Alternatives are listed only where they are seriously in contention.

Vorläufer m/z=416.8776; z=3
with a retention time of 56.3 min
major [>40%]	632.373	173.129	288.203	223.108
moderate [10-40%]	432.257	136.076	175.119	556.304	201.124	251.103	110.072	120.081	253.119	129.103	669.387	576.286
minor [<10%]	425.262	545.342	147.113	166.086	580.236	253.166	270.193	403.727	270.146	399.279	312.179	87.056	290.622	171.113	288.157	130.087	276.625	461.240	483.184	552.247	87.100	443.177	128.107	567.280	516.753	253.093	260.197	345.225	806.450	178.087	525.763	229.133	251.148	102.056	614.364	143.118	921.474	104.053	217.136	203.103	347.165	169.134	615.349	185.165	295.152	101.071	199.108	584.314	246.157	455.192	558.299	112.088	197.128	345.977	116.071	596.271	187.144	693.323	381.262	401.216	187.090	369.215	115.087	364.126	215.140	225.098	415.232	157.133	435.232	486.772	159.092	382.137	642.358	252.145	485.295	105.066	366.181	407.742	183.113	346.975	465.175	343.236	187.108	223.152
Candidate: PTEDHLMIHR (99%)
Mods: none; Monoisotopic mass: 1247.6081 Da; Explained intensity: 21%; Protein: Cyclic AMP-responsive element-binding protein 5 (CREB5, Q02930); Location: 28-37; Termini: one end was not made by the enzyme; Residues the ladder does not order: none
What each peak is:
y1+	175.119
y2+	312.179
y3+	425.262
y4+	556.304
y5+	669.387
y6+	806.450
y6++	403.727
y7+	921.474
y7++	461.240
y8++	525.763
y9++	576.286
b2+	199.108
b4+	443.177
b5+	580.236
b5++	290.622
b6+	693.323
b6++	347.165
y2-NH3+	295.152
y8-H2O++	516.753
y9-H2O++	567.280
a2+	171.113
internal-EDH-H2O	364.126
internal-EDH	382.137
internal-TEDH	483.184
immonium E	102.056
immonium M	104.053
immonium H	110.072
immonium R-NH3	112.088

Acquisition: The sample was prepared from Homo sapiens. Experimental condition: material: cells; extract: anti-Flag immunoprecipitation. The protease here was trypsin. Acquisition: HCD on Q Exactive HF.